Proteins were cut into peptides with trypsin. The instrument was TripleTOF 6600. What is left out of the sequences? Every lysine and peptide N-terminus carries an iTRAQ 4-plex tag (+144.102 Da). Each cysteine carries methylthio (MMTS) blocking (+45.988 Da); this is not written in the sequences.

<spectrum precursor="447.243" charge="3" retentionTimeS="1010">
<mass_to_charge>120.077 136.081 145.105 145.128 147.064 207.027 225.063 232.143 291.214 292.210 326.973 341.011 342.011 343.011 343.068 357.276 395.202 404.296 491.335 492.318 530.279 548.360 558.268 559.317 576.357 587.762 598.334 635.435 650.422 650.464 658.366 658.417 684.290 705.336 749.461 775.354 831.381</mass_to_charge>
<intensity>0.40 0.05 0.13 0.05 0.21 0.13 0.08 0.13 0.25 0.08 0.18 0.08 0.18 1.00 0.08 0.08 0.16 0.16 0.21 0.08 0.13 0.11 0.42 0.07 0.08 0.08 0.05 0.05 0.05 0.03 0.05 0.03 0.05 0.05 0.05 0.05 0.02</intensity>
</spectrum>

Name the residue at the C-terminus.
Residue: lysine (K).

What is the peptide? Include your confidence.
SYYFSGSLK [0.99]

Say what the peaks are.
291.21 y_1+ +K, 404.30 y_2+ +L, 491.34 y_3+ +S, 548.36 y_4+ +G, 232.14 b_1+ +S, 395.20 b_2+ +Y, 558.27 b_3+ +Y, 705.34 b_4+ +F, 831.38 b_6-H2O+, 530.28 a_3+

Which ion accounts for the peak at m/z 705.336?
m/z 705.336 is identified as b_4+, representing the first 4 residues (SYYF), charge 1+.

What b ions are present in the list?
b1, b2, b3 and b4.

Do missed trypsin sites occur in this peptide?
None present.

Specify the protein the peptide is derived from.
Peptidase A1 (COLO4_35212, A0A1R3GHT0), residues 250 to 258 (not unique: other genes encoding it, 1).